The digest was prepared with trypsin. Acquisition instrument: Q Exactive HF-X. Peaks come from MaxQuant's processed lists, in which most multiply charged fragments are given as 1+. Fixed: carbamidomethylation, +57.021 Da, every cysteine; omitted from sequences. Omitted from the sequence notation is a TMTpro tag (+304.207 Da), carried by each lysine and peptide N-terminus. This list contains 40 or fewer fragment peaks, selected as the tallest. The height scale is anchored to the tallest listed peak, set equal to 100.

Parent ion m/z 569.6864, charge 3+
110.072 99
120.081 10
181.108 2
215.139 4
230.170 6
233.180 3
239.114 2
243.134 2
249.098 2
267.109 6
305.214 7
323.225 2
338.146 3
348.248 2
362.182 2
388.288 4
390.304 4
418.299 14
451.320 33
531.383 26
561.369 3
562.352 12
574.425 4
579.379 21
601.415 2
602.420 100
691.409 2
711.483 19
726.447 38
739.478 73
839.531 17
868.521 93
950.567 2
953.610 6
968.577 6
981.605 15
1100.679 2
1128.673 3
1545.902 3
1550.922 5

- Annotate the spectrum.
  451.320 y1 +K
579.379 y2 +Q
726.447 y3 +F
839.531 y4 +I
968.577 y5 +E
418.299 b1 +L
531.383 b2 +L
602.420 b3 +A
739.478 b4 +H
868.521 b5 +E
981.605 b6 +I
1128.673 b7 +F
561.369 y2-H2O
562.352 y2-NH3
950.567 y5-H2O
390.304 a1
574.425 a3
711.483 a4
953.610 a6
1100.679 a7
215.139 EI-CO internal
239.114 HE-CO internal
243.134 EI internal
249.098 HE-H2O internal
267.109 HE internal
338.146 AHE internal
110.072 H immonium
120.081 F immonium
305.214 whole tag

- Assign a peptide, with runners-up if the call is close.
  LLAHEIFQK (confidence 0.99)